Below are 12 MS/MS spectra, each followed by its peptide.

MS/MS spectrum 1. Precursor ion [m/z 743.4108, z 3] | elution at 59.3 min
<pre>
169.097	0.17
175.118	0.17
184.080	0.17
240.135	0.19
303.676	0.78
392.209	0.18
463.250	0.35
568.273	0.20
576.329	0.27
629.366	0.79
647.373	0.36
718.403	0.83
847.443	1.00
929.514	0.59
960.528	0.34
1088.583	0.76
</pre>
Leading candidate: EKNVDKDVVLGALEAALASASK - high, 90%
PTMs: none; Formula: C96H166N26O34
Peaks accounted for:
- 240.135: b2-H2O
- 392.209: y4
- 463.250: y5
- 568.273: b5-H2O
- 576.329: y6
- 647.373: y7
- 718.403: y8
- 847.443: y9
- 960.528: y10
- 1088.583: y12

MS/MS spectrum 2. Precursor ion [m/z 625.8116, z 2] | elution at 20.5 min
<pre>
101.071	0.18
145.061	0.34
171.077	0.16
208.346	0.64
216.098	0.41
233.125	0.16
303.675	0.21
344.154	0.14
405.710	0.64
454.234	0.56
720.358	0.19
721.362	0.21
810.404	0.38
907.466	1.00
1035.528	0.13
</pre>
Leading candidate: SGAQPPPSDAPAR - high, 90%
PTMs: none; Formula: C52H83N17O19
Peaks accounted for:
- 101.071: imm. Q
- 145.061: b2
- 216.098: b3
- 344.154: b4
- 405.710: y8 2+
- 454.234: y9 2+
- 810.404: y8
- 907.466: y9
- 1035.528: y10

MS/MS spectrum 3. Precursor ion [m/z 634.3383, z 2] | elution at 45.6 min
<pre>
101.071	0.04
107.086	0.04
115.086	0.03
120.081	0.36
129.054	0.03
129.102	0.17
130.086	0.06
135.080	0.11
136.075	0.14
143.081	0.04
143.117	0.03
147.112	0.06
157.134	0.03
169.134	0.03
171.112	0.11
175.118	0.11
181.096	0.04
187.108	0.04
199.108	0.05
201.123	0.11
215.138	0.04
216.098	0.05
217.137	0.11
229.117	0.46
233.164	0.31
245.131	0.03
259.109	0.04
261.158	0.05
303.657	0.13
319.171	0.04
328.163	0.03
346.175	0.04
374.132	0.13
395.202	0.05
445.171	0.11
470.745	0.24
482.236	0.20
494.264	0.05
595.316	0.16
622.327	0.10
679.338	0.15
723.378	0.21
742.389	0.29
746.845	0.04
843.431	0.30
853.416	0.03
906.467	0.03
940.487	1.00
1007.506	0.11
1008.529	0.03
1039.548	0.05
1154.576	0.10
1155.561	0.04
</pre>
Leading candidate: IDVPTFIYGSR - very high, 99%
PTMs: none; Formula: C59H90N14O17
Peaks accounted for:
- 120.081: imm. F
- 136.075: imm. Y
- 171.112: int PT-CO
- 175.118: y1
- 181.096: int PT-H2O
- 199.108: int PT
- 201.123: a2
- 229.117: b2
- 233.164: int FI-CO
- 261.158: int FI
- 319.171: y3
- 328.163: int PTF-H2O
- 346.175: int PTF
- 470.745: y8 2+
- 482.236: y4
- 595.316: y5
- 679.338: int PTFIYG
- 742.389: y6
- 843.431: y7
- 940.487: y8
- 1039.548: y9
- 1154.576: y10

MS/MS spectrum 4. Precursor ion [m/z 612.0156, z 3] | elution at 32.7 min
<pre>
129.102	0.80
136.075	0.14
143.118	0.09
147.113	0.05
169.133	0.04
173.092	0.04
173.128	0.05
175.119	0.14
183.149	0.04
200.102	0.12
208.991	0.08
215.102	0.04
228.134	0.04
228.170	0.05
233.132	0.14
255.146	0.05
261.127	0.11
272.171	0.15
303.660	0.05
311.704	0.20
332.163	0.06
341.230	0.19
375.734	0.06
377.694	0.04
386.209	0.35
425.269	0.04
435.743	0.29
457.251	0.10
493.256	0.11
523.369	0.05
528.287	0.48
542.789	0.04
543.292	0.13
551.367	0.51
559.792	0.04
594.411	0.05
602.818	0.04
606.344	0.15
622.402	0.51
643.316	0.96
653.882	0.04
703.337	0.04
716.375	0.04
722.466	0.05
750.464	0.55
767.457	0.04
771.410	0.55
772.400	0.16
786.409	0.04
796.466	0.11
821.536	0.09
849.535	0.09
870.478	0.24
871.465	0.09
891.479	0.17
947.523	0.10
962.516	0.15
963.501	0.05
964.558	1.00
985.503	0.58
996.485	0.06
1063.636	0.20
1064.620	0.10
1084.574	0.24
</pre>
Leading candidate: RIAPLAQVDVKDANAPR - very high, 99%
PTMs: none; Formula: C79H136N26O24
Peaks accounted for:
- 175.119: y1
- 200.102: int AQ
- 215.102: int VD
- 228.134: int QV
- 228.170: int VK
- 255.146: y2-NH3
- 272.171: y2
- 311.704: b6 2+
- 341.230: b3
- 375.734: b7 2+
- 377.694: y7-NH3 2+
- 386.209: y7 2+
- 425.269: b8 2+
- 435.743: y8 2+
- 457.251: y4
- 493.256: y9 2+
- 523.369: a5
- 528.287: y5
- 542.789: y10 2+
- 551.367: b5
- 594.411: a6
- 606.344: precursor-NH3 3+
- 622.402: b6
- 643.316: y6
- 653.882: b12 2+
- 722.466: a7
- 750.464: b7
- 771.410: y7
- 821.536: a8
- 849.535: b8
- 870.478: y8
- 947.523: b9-NH3
- 964.558: b9
- 985.503: y9
- 1063.636: b10
- 1084.574: y10

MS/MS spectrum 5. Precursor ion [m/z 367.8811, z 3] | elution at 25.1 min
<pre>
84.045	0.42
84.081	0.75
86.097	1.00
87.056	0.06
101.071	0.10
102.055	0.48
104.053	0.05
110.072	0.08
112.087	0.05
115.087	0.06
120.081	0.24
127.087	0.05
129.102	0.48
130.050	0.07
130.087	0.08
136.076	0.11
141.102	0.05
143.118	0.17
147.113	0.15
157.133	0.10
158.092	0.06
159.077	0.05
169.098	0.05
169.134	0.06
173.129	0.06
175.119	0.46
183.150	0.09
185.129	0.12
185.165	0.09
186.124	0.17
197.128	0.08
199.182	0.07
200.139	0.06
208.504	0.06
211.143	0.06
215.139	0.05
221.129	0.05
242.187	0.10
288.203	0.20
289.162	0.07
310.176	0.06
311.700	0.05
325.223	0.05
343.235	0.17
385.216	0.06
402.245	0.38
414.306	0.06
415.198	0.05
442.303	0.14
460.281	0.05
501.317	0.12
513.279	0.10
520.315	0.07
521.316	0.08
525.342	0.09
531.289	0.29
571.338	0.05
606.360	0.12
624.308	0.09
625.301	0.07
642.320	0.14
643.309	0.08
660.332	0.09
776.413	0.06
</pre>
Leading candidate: KLTVEENIR - very high, 99%
PTMs: none; Formula: C47H84N14O16
Peaks accounted for:
- 84.045: imm. E-H2O
- 84.081: imm. K-NH3
- 86.097: imm. L/I
- 87.056: imm. N
- 102.055: imm. E
- 112.087: imm. R-NH3
- 158.092: y1-NH3
- 175.119: y1
- 242.187: b2
- 288.203: y2
- 325.223: b3-H2O
- 343.235: b3
- 385.216: y3-NH3
- 402.245: y3
- 414.306: a4
- 442.303: b4
- 513.279: y4-H2O
- 531.289: y4
- 642.320: y5-H2O
- 643.309: y5-NH3
- 660.332: y5

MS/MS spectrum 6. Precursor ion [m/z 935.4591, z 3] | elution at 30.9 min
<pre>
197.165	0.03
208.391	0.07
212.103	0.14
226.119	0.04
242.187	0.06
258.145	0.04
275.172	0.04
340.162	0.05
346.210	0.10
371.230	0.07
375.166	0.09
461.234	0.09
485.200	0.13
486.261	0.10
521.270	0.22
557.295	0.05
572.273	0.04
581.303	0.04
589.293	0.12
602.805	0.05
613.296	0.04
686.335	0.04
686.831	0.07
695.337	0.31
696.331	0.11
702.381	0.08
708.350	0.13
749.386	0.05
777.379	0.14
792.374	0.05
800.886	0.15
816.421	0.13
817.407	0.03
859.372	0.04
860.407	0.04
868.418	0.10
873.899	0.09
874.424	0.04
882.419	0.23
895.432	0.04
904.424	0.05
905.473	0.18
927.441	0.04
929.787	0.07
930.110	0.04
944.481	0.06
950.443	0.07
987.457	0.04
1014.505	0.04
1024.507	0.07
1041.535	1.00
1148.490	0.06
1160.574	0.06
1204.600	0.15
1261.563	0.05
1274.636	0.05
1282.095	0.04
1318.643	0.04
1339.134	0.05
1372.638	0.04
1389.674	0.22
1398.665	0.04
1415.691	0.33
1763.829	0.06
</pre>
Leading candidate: KLEDAGYKPSANDPNYPQNLQDAQK - very high, 99%
PTMs: none; Formula: C121H186N34O43
Peaks accounted for:
- 212.103: int PN
- 226.119: int PQ
- 242.187: b2
- 258.145: y2-NH3
- 275.172: y2
- 340.162: int PQN
- 346.210: y3
- 371.230: b3
- 375.166: int PNY
- 461.234: y4
- 485.200: int PSAND
- 486.261: b4
- 521.270: y9 2+
- 557.295: b5
- 572.273: y5-NH3
- 581.303: int PQNLQ
- 589.293: y5
- 602.805: y10 2+
- 686.335: b13-H2O 2+
- 686.831: b13-NH3 2+
- 695.337: b13 2+
- 696.331: int PQNLQD
- 702.381: y6
- 708.350: y12 2+
- 749.386: a7
- 777.379: b7
- 792.374: b15-NH3 2+
- 800.886: b15 2+
- 816.421: y7
- 873.899: b16-NH3 2+
- 882.419: b16 2+
- 905.473: b8
- 929.787: precursor-NH3 3+
- 944.481: y8
- 950.443: y17 2+
- 1014.505: y18 2+
- 1024.507: y9-NH3
- 1041.535: y9
- 1204.600: y10
- 1274.636: b12
- 1282.095: y23 2+
- 1318.643: y11
- 1372.638: b13-NH3
- 1389.674: b13
- 1398.665: y12-NH3
- 1415.691: y12
- 1763.829: b16

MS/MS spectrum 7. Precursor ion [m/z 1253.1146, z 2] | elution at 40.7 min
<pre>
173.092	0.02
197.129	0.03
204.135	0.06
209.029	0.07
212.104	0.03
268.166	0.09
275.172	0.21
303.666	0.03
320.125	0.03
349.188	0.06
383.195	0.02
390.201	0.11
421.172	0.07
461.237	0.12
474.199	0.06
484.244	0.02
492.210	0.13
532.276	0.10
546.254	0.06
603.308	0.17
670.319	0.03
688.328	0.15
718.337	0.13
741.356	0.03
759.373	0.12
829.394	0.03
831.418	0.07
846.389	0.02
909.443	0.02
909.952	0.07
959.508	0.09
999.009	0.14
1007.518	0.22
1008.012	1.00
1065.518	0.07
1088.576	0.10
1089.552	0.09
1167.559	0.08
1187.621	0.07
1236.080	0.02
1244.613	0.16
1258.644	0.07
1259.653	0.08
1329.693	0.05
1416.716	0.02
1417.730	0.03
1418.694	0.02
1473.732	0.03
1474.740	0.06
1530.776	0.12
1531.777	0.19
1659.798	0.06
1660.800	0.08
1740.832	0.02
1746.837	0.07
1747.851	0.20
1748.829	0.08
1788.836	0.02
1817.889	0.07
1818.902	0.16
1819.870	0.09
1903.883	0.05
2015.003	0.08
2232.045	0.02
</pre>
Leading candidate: ATGFDPVAAEGGSASVDKIEAAADAGK - very high, 99%
PTMs: none; Formula: C106H169N29O41
Peaks accounted for:
- 173.092: b2
- 204.135: y2
- 212.104: b3-H2O
- 268.166: int PVA
- 275.172: y3
- 320.125: int GFD
- 383.195: int DPVA
- 390.201: y4
- 421.172: int TGFD
- 461.237: y5
- 474.199: b5-H2O
- 492.210: b5
- 532.276: y6
- 603.308: y7
- 670.319: b7-H2O
- 688.328: b7
- 741.356: b8-H2O
- 759.373: b8
- 829.394: y18-H2O 2+
- 909.443: y20 2+
- 999.009: y22-NH3 2+
- 1007.518: y22 2+
- 1088.576: y11
- 1187.621: y12
- 1244.613: precursor-NH3 2+
- 1660.800: b18
- 1746.837: y19
- 1817.889: y20

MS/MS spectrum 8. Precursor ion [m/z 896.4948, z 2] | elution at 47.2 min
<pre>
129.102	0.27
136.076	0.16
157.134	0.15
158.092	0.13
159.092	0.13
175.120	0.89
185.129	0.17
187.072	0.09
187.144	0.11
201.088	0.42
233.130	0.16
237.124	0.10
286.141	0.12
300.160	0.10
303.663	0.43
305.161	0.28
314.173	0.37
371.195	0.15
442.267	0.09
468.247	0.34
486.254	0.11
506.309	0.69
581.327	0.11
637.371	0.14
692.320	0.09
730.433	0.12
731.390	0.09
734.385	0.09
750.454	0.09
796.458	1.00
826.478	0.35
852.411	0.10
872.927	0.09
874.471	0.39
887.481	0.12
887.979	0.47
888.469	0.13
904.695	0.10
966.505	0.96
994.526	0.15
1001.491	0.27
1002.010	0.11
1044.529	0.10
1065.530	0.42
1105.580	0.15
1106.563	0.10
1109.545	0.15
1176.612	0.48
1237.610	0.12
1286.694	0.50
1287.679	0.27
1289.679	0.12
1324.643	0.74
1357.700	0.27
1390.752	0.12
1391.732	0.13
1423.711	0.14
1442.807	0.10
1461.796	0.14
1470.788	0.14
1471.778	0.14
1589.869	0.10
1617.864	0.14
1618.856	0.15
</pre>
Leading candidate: AELATIARPYAEALFR - very high, 99%
PTMs: none; Formula: C82H130N22O23
Peaks accounted for:
- 136.076: imm. Y
- 158.092: y1-NH3
- 175.120: y1
- 201.088: b2
- 305.161: y2-NH3
- 314.173: b3
- 468.247: b5-H2O
- 486.254: b5
- 506.309: y4
- 581.327: b6-H2O
- 731.390: y13-NH3 2+
- 796.458: y14 2+
- 826.478: b8
- 852.411: y7-NH3
- 887.481: precursor-H2O 2+
- 887.979: precursor-NH3 2+
- 966.505: y8
- 1105.580: y9-NH3
- 1176.612: y10-NH3
- 1286.694: b12
- 1289.679: y11-NH3
- 1357.700: b13
- 1390.752: y12-NH3
- 1442.807: a14
- 1461.796: y13-NH3
- 1470.788: b14
- 1589.869: a15
- 1617.864: b15
- 1618.856: b15 iso1
Probably mixed in: ALGEVSQDEDLSRYVL (2+, m/z 897.45): b2 185.129, b4 371.195, y5 637.371, y6 750.454, y8 994.526, y9 1109.545, y10 1237.610, y11 1324.643, y12 1423.711

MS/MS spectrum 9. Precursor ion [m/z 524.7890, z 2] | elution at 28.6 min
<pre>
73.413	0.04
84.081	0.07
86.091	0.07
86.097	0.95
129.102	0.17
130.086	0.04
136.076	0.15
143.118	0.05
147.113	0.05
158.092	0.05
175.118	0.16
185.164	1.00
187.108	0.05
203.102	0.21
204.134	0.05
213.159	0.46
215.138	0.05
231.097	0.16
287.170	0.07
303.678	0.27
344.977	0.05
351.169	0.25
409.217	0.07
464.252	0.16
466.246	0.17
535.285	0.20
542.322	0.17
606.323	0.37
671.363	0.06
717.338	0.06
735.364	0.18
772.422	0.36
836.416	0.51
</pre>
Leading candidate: VLTEAAIM[Oxidation]GK - very high, 99%
PTMs: oxidation on M8; Formula: C45H81N11O15S
Peaks accounted for:
- 84.081: imm. K-NH3
- 86.097: imm. L/I
- 129.102: y1-H2O
- 130.086: y1-NH3
- 147.113: y1
- 185.164: a2
- 187.108: y2-NH3
- 203.102: int TE-CO
- 204.134: y2
- 213.159: b2
- 215.138: int LT
- 231.097: int TE
- 287.170: y3-CH4SO
- 351.169: y3
- 464.252: y4
- 466.246: y9-H2O 2+
- 535.285: y5
- 606.323: y6
- 735.364: y7
- 772.422: y8-CH4SO
- 836.416: y8

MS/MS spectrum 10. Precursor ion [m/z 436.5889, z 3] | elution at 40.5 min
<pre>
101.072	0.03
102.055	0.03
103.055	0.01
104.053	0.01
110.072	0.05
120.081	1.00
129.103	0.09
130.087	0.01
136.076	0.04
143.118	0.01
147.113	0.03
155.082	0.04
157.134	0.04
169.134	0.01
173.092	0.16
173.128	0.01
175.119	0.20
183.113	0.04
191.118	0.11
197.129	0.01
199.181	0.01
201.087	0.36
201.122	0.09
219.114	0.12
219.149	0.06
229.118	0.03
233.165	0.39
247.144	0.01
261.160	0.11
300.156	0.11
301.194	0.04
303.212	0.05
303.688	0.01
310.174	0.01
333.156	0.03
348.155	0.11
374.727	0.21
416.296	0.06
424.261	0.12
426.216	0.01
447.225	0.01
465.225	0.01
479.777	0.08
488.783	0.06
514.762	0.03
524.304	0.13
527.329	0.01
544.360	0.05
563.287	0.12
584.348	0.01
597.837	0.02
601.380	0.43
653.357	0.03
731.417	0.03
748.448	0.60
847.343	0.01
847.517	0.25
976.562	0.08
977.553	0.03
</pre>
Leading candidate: LFAEVFGQIKR - very high, 99%
PTMs: none; Formula: C62H98N16O15
Peaks accounted for:
- 101.072: imm. Q
- 102.055: imm. E
- 120.081: imm. F
- 173.092: int AE-CO
- 175.119: y1
- 191.118: int FA-CO
- 201.087: int AE
- 201.122: int EV-CO
- 219.114: int FA
- 219.149: int VF-CO
- 229.118: int EV
- 233.165: a2
- 247.144: int VF
- 261.160: b2
- 300.156: int AEV
- 301.194: y5 2+
- 303.212: y2
- 333.156: int FGQ
- 348.155: int FAE
- 374.727: y6 2+
- 416.296: y3
- 424.261: y7 2+
- 447.225: int FAEV
- 479.777: y8-H2O 2+
- 488.783: y8 2+
- 524.304: y9 2+
- 527.329: y4-NH3
- 544.360: y4
- 584.348: y5-NH3
- 597.837: y10 2+
- 601.380: y5
- 731.417: y6-NH3
- 748.448: y6
- 847.517: y7
- 976.562: y8

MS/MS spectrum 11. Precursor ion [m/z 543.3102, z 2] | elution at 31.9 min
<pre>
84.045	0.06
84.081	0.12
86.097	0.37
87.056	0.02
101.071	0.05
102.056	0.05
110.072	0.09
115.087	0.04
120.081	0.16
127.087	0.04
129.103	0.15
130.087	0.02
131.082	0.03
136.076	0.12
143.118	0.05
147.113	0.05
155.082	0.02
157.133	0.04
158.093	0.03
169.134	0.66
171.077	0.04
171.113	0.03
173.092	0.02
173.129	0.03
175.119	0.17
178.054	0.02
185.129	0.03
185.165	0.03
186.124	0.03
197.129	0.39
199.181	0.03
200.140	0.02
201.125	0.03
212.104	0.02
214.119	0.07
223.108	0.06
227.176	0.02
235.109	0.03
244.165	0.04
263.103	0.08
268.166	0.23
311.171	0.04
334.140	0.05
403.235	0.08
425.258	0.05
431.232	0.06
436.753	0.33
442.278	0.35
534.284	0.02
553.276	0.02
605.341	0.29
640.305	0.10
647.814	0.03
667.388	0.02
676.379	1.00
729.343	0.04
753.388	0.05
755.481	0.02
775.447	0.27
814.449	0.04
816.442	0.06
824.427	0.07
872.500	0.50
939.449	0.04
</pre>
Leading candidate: GGVPVAYPVAR - very high, 98%
PTMs: none; Formula: C50H80N14O13
Peaks accounted for:
- 87.056: a2
- 136.076: imm. Y
- 143.118: int VA-CO
- 158.093: y1-NH3
- 169.134: int VP-CO
- 171.113: int VA
- 175.119: y1
- 186.124: a3
- 197.129: int VP
- 214.119: b3
- 235.109: int AY
- 268.166: int PVA
- 311.171: b4
- 431.232: int PVAY
- 436.753: y8 2+
- 442.278: y4
- 605.341: y5
- 676.379: y6
- 775.447: y7
- 872.500: y8

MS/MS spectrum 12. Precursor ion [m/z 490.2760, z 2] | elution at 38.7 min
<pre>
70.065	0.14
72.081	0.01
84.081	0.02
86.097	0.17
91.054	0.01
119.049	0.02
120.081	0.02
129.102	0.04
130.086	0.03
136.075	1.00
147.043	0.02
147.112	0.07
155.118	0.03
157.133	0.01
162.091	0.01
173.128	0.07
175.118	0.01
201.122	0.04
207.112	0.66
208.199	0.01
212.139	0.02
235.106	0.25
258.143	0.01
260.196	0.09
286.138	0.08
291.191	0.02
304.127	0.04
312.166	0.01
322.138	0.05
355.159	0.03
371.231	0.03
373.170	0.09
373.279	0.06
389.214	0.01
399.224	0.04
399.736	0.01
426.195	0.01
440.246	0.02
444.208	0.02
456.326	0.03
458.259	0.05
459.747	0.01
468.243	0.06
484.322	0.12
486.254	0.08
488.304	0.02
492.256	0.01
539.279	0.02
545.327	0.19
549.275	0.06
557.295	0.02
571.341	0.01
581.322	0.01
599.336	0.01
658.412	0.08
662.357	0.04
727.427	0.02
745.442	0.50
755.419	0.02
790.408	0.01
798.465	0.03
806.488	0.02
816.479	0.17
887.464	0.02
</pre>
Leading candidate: YASIGDIIK - very high, 99%
PTMs: none; Formula: C45H74N10O14
Peaks accounted for:
- 84.081: imm. K-NH3
- 86.097: imm. L/I
- 129.102: y1-H2O
- 130.086: y1-NH3
- 136.075: imm. Y
- 147.112: y1
- 173.128: int SI-CO
- 201.122: int SI
- 207.112: a2
- 235.106: b2
- 258.143: int SIG
- 260.196: y2
- 286.138: int IGD
- 304.127: b3-H2O
- 322.138: b3
- 373.170: int SIGD
- 373.279: y3
- 399.224: int IGDI
- 399.736: y8-H2O 2+
- 488.304: y4
- 545.327: y5
- 658.412: y6
- 727.427: y7-H2O
- 745.442: y7
- 798.465: y8-H2O
- 816.479: y8
Probably mixed in: RLTIPPQLGYGPR (3+, m/z 489.95): y1 175.118, b4 484.322, y4 492.256, y5 549.275, y6 662.357, b7 806.488, y8 887.464

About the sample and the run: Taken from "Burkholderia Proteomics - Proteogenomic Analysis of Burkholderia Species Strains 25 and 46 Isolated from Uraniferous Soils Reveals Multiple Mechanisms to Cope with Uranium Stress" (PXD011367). Taxon: Burkholderia sp. H5.7(2011). Experimental condition: strain: SRS-46; genome: SAMN08567954; material: cells; treatment: uranyl nitrate; dose: 1000 µM uranium; time: 1 day; medium: 4 M medium with 0.04% yeast extract. Protease: trypsin. Instrument | Q Exactive.